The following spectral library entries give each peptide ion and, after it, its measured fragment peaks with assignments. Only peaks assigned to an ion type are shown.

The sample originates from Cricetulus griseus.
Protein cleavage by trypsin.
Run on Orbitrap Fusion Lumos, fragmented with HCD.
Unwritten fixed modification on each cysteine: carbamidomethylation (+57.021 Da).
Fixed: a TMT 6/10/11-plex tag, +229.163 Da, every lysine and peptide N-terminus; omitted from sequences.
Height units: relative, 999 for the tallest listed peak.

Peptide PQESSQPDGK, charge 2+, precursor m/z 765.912
226.119 39 internal QP
230.170 957 intact tag
376.277 83 y1
427.287 52 a2
433.297 999 y2
455.282 161 b2
556.330 106 a3
584.325 216 b3
643.362 57 a4
645.378 673 y4
671.358 167 b4
730.395 84 a5
740.378 63 b5-H2O
756.412 126 y5-NH3
757.397 67 precursor-NH3^2
758.390 199 b5
773.436 75 y5
858.453 237 a6
860.468 115 y6
868.439 75 b6-H2O
886.448 430 b6
947.501 170 y7
1076.540 65 y8
1081.502 52 b8-NH3
1098.528 458 b8
1155.548 67 b9
How sure: high

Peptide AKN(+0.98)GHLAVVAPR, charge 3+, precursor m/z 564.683
175.119 101 y1
230.170 999 intact tag
255.145 148 y2-NH3
272.172 71 y2
273.213 59 a1
301.208 70 b1
329.737 63 b2^2
379.210 61 internal GHLA
387.251 852 b3^2
484.291 258 b5^2
540.833 121 b6^2
541.343 58 y5
576.351 180 b7^2
612.384 168 y6
625.886 76 b8^2
725.468 108 y7
919.548 515 y9
1034.574 66 y10
How sure: high

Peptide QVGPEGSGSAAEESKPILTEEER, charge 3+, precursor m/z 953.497
158.093 56 y1-NH3
175.119 337 y1
211.144 77 internal PI
230.170 842 intact tag
284.124 83 internal GPE
287.135 47 y2-NH3
304.162 405 y2
330.234 310 a1
358.230 999 b1
371.157 47 internal PEGS
429.302 174 a2
433.204 211 y3
445.298 48 internal SK
457.297 426 b2
514.319 301 b3
562.249 84 y4
663.295 117 y5
712.420 49 a5
715.907 192 y10^2
740.415 158 b5
776.380 110 y6
780.427 104 y11^2
889.465 49 y7
928.482 50 b15-NH3^2
936.992 92 b15^2
941.490 83 b8
947.492 49 precursor-H2O^3
969.490 73 y8-NH3
986.516 759 y8
1028.521 88 b9
1031.529 60 y17^2
1042.059 66 b17^2
1060.039 96 y18^2
1099.558 95 b10
1173.084 85 y20^2
1192.591 55 y21-H2O^2
1201.598 114 y21^2
1202.103 190 y21^2 M+1
1251.136 130 y22^2
1299.635 50 b12
1343.784 54 y9
1430.805 105 y10
1559.846 103 y11
1759.930 79 y13
How sure: high

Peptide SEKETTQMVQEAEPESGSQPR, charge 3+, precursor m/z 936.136
175.119 52 y1
227.102 73 internal EP
230.170 254 intact tag
255.145 139 y2-NH3
272.172 137 y2
314.135 36 internal PES
446.244 68 b2
458.188 44 internal QEAE
466.776 93 b4^2
517.300 107 b5^2
544.284 62 y5
558.818 52 b6-H2O^2
567.824 223 b6^2
586.247 57 internal PESGSQ
622.848 138 b7-H2O^2
631.315 254 y6
631.853 999 b7^2
697.373 547 b8^2
746.908 274 b9^2
760.358 61 y7
810.937 190 b10^2
839.400 45 y8-H2O
840.385 62 y8-NH3
857.411 812 y8
875.458 119 b11^2
910.977 46 b12^2
932.545 60 b4
968.441 48 y9-H2O
986.454 146 y9
1057.491 378 y10
1134.639 46 b6
1168.523 59 y11-H2O
1186.534 258 y11
1234.705 48 a7
1262.701 142 b7
1296.582 71 y12-H2O
1297.567 145 y12-NH3
1314.594 242 y12
1393.742 108 b8
1413.660 156 y13
1492.814 36 b9
1544.703 95 y14
How sure: high